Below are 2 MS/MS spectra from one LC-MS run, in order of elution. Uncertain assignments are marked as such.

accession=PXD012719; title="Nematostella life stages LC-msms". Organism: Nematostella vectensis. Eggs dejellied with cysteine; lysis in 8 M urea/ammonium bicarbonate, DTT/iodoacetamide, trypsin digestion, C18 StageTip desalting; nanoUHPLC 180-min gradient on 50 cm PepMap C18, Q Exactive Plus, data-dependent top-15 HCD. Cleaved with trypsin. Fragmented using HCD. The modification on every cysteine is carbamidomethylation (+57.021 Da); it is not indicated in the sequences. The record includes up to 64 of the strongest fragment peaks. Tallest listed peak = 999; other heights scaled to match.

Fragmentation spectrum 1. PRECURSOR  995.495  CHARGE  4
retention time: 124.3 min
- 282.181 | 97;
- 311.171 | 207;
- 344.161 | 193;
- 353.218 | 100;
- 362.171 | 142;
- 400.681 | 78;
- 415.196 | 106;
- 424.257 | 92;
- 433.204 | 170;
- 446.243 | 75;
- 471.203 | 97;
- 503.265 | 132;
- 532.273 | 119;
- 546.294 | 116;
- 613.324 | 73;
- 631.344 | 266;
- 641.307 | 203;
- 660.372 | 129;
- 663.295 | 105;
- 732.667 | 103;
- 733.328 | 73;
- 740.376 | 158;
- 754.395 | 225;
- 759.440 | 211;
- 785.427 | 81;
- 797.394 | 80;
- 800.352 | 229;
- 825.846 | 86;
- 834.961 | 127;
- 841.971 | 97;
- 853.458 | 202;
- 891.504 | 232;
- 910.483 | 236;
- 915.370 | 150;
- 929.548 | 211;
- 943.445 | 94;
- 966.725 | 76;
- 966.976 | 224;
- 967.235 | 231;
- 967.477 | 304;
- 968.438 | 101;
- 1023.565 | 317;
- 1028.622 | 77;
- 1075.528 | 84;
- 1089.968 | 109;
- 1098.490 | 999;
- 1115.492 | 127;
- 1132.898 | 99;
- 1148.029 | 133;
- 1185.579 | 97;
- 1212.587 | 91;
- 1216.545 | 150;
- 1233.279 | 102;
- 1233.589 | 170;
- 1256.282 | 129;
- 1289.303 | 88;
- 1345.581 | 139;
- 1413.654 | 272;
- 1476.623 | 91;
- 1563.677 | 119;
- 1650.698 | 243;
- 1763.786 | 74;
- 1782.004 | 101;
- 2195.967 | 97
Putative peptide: not identified

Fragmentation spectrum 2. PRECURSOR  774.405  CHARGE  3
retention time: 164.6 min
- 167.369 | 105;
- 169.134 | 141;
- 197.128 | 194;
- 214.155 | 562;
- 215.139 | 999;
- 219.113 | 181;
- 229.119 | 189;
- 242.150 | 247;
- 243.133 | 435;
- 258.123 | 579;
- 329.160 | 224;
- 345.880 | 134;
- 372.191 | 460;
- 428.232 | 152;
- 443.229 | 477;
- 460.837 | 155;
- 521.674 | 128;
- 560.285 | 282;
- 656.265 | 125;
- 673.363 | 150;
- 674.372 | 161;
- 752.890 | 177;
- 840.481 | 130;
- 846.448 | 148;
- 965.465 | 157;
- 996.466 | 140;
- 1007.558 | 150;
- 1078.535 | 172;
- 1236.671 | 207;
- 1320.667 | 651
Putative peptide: EIFAVAWAIGNALEYLHFEK, high
Matched intensity: 63%; Protein: Protein kinase domain-containing protein (NEMVEDRAFT_v1g114199, A7SDK2); Protein positions: 109-128
Fragment ions: 215.14 a2, 219.11 int FA, 242.15 int AVA, 243.13 b2, 258.12 int AW, 329.16 int AWA, 372.19 b3-H2O, 443.23 b4-H2O, 560.29 y4, 673.36 y5, 752.89 y13(2+), 965.47 y7, 1320.67 y11